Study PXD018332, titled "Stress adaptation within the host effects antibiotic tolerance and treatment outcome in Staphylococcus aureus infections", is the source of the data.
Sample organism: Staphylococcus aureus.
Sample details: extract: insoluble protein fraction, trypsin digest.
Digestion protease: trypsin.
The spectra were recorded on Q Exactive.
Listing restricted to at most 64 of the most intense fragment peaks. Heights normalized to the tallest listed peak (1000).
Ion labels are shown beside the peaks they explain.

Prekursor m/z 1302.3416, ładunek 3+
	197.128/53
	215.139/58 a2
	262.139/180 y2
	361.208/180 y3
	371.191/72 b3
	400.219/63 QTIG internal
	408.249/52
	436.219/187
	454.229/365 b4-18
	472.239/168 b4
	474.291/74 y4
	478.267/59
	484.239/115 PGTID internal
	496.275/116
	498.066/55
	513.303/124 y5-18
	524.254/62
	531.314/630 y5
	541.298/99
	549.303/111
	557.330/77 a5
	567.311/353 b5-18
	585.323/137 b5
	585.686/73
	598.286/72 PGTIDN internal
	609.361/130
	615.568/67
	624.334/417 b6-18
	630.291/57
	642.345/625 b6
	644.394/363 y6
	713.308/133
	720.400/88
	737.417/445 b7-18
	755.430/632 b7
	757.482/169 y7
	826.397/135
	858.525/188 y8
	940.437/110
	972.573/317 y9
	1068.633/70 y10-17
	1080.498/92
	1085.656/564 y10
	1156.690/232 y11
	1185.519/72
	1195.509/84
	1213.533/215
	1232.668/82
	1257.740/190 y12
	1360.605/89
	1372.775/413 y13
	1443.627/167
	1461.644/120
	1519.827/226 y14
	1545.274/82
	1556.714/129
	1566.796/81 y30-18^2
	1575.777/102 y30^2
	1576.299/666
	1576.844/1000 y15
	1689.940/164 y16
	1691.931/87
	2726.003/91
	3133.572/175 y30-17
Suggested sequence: EIQTIGIPGTIDNDINGTDFTIGFDTALNTIIGLVDK
Assignment confidence: very high
Chemical formula: C173H278N42O60
Backbone bonds with an ion: 20 of 36
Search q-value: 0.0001
Residues whose order the peaks leave open: E1-Q3, P8-T21, D36-K37